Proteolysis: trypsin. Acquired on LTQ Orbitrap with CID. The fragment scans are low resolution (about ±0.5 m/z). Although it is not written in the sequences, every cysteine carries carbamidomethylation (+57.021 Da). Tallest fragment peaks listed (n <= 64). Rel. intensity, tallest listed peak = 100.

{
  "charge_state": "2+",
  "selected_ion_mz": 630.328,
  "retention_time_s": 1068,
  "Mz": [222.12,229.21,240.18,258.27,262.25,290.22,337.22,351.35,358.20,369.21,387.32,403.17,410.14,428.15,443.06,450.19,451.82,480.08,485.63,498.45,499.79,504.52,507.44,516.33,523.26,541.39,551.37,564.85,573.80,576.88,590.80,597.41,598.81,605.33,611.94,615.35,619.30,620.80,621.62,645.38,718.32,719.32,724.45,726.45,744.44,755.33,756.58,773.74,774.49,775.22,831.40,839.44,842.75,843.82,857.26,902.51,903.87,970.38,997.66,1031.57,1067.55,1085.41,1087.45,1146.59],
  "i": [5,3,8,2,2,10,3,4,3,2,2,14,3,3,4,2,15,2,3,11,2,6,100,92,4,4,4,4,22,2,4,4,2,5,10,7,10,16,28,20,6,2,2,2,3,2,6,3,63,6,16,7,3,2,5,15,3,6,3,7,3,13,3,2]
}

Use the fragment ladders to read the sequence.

The precursor sits at m/z 630.328 with charge 2+, so the neutral mass is 1258.641 Da.

For the y series, read from the C-terminus and start from water plus a proton (19.018):
y2 290.22: +271.20 = a gap that fits D + R (order open)
y3 403.17: +112.95 = L/I
y4 516.33: +113.16 = L/I
y5 645.38: +129.05 = E
y6 774.49: +129.11 = E
y7 902.51: +128.02 = K/Q
y8 1031.57: +129.06 = E
y9 1146.59: +115.02 = D
Gap from the last y ion to MH+: 113.06 = L/I

The b ladder begins at 1.007 (a proton) and is read from the N-terminus:
b2 229.21: +228.20 = a gap that fits D + L/I, or E + V, or M + P, or N + N (order open)
b3 358.20: +128.99 = E
b5 615.35: +257.15 = a gap that fits A + W, or C(+57.02) + P, or E + K/Q, or R + T (order open)
b6 744.44: +129.09 = E
b8 970.38: +225.94 = a gap that fits E + P, or L/I + L/I (order open)
b9 1085.41: +115.03 = D
From the end of the b ladder to the whole peptide (MH+, less water): 156.23 = R

The peptide matched here is LDEKEELIDR; its mass is calculated as 1258.640 Da. The steps do not tell L from I or K from Q, so the letters chosen there are not shown by the ladders.

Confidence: 99%
Identified fragments: 290.22 (y2); 403.17 (y3); 516.33 (y4); 645.38 (y5); 774.49 (y6); 902.51 (y7); 451.82 (y7^2); 1031.57 (y8); 1146.59 (y9); 573.80 (y9^2); 229.21 (b2); 358.20 (b3); 615.35 (b5); 744.44 (b6); 970.38 (b8); 1085.41 (b9); 498.45 (y4-H2O); 507.44 (y8-H2O^2); 597.41 (b5-H2O); 726.45 (b6-H2O); 839.44 (b7-H2O); 1067.55 (b9-H2O); 621.62 (p-H2O^2)